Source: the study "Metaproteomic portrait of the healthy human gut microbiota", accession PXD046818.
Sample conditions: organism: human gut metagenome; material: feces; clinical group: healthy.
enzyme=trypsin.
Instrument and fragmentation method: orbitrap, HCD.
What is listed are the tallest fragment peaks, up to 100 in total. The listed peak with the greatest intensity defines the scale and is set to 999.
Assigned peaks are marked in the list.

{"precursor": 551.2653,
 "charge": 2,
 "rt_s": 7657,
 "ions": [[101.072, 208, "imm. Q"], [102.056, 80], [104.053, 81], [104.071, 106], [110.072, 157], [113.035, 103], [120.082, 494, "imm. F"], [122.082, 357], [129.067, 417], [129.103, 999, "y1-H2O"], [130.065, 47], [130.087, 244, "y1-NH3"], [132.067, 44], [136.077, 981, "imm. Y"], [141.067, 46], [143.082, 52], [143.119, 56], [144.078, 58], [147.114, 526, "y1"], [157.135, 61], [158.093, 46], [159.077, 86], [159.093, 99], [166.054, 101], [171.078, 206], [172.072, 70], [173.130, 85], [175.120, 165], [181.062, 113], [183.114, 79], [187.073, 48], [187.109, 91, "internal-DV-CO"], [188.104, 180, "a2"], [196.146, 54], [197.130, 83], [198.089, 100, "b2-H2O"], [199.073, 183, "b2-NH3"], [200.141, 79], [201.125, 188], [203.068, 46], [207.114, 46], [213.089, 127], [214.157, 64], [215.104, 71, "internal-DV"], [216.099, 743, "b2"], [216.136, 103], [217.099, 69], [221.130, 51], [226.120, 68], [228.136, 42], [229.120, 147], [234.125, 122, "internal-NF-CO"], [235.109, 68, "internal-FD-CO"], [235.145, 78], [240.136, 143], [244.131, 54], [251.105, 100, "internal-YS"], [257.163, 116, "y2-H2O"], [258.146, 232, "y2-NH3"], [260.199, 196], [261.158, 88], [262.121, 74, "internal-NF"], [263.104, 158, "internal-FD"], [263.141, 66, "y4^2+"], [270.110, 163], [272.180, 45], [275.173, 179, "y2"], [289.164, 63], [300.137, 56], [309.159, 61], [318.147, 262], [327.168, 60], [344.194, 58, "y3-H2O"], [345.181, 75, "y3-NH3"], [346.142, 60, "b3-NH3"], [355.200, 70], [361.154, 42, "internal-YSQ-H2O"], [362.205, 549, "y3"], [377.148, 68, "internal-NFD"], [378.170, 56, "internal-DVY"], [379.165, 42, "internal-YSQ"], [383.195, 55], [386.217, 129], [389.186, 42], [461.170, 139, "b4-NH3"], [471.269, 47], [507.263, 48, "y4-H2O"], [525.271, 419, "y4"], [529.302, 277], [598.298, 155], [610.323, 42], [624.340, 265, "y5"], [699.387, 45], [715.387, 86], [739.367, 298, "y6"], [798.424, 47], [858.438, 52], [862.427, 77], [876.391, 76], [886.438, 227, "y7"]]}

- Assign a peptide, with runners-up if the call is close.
  TNFDVYSQK
Posterior probability: 99%
Close rivals: none in contention